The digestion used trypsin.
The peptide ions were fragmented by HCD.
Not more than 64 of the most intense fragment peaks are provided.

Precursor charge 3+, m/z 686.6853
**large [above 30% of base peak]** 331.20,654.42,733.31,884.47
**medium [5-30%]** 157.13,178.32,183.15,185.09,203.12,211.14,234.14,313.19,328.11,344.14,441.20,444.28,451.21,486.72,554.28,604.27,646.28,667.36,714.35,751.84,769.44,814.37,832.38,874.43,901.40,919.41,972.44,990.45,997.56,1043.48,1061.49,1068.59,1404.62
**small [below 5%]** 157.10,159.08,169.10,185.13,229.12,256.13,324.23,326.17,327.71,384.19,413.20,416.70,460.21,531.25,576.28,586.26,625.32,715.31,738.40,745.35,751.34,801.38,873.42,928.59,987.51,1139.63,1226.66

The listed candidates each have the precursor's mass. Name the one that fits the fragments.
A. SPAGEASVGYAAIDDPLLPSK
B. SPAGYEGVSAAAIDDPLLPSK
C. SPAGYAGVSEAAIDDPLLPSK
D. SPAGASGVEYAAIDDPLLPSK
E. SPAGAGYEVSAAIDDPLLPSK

The answer is E. The b and y ions that match come to 16 for A, 16 for B, 17 for C, 17 for D and 21 for E.

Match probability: 0.95
Matched peaks:
157.10,a2
157.13,internal AI-CO
159.08,internal SA
169.10,internal PA
183.15,internal PL-CO
185.09,b2
185.13,internal AI
211.14,internal PL
229.12,internal EV
234.14,y2
256.13,b3
313.19,y3-H2O
324.23,internal PLL
326.17,internal DPL
327.71,y6++
328.11,internal DDP
331.20,y3
344.14,internal IDD
384.19,b5
441.20,internal IDDP
444.28,y4
576.28,a7
586.26,b7-H2O
604.27,b7
625.32,y19+++
654.42,y6
715.31,b8-H2O
733.31,b8
769.44,y7
814.37,b9-H2O
832.38,b9
884.47,y8
901.40,b10-H2O
919.41,b10
972.44,b11-H2O
990.45,b11
997.56,y9
1043.48,b12-H2O
1061.49,b12
1068.59,y10
1139.63,y11
1226.66,y12
1404.62,b15